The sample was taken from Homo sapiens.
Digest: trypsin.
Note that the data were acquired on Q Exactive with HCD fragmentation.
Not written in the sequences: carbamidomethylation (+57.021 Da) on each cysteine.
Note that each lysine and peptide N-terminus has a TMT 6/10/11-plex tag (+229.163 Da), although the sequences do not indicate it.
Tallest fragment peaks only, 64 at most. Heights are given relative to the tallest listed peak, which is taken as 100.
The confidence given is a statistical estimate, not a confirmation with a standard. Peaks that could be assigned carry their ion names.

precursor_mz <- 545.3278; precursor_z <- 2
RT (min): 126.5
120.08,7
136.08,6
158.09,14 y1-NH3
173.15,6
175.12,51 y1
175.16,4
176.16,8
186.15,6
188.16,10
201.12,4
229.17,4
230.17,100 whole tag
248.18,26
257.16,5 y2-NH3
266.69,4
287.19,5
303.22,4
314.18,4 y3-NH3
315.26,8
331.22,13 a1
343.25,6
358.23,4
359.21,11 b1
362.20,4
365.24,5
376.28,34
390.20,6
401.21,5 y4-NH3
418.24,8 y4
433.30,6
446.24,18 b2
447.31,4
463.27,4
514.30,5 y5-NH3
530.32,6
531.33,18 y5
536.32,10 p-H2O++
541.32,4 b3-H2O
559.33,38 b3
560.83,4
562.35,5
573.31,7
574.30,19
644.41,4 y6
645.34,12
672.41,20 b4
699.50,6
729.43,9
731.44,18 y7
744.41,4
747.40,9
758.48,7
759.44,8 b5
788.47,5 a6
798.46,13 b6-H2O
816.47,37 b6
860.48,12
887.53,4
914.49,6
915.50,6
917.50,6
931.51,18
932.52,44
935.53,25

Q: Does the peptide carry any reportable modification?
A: None to report.

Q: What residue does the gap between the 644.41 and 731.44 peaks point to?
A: They sit 87.03 apart, and that matches serine (S) (residue mass 87.03).

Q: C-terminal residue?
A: Arginine, written R.

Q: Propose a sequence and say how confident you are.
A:
#1 ESLLSGVR 99%

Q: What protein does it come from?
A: Rho guanine nucleotide exchange factor 28 (ARHGEF28, Q8N1W1), residues 546 to 553.

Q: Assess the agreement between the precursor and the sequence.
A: By calculation the m/z is 545.3269, which means an error of +1.6 ppm.

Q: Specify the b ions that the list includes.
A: b1, b2, b3, b4, b5 and b6.